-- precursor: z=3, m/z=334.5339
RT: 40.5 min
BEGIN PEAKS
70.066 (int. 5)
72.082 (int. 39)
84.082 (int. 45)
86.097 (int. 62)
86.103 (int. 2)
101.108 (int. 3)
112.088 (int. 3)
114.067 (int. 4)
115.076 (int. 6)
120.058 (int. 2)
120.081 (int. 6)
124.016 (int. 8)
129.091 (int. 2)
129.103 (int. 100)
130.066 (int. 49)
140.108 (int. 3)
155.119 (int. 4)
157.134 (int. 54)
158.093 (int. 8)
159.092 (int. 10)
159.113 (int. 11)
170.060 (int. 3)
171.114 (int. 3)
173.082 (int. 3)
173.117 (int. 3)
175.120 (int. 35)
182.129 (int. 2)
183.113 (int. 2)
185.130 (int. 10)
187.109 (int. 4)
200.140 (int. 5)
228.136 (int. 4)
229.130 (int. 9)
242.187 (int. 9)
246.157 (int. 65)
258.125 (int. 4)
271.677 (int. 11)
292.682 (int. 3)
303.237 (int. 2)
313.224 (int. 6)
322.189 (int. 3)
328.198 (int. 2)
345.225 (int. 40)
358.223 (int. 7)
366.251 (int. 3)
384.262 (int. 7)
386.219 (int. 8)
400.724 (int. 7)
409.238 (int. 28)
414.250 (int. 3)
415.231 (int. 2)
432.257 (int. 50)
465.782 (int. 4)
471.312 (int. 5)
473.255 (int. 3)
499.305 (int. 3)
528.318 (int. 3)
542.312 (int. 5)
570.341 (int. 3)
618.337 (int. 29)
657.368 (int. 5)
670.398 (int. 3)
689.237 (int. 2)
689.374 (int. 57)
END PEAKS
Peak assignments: y1 +R 175.120, y2 +A 246.157, y3 +V 345.225, y3(2+) 173.117, y4 +S 432.257, y5 +W 618.337, y6 +A 689.374, y7(2+) +K 409.238, y8(2+) +L 465.782, b2 +AL 185.130, b3 +K 313.224, b4 +A 384.262, b5 +W 570.341, b6 +S 657.368, y1-NH3 158.093, y2-NH3 229.130, y3-NH3 328.198, y4-H2O 414.250, y4-NH3 415.231, y7-NH3(2+) 400.724, b4-H2O 366.251, a2 157.134, int SV-CO 159.113, int VA 171.114, int SV 187.109, int KA 200.140, int LK 242.187, int AW 258.125, int KAW 386.219, int KAWS 473.255, int LKAW 499.305, V immonium 72.082, K-NH3 immonium 84.082, L/I immonium 86.097, K immonium 101.108, R-NH3 immonium 112.088, W immonium 159.092
Peptide candidates:
* ALKAWSVAR	0.99
Formula: C46H76N14O11
Share of listed intensity explained: 72%
Bonds covered: 8 of 8
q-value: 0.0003
Species: Bos taurus
Residues whose order the peaks leave open: none

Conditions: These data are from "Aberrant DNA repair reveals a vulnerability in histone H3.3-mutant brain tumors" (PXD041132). Species: Homo sapiens. Experimental condition: strain: U2OS; material: cells (histone gel bands from total extract). Digestion of the proteins employed trypsin. Spectra were acquired by HCD fragmentation; the instrument was Q Exactive HF.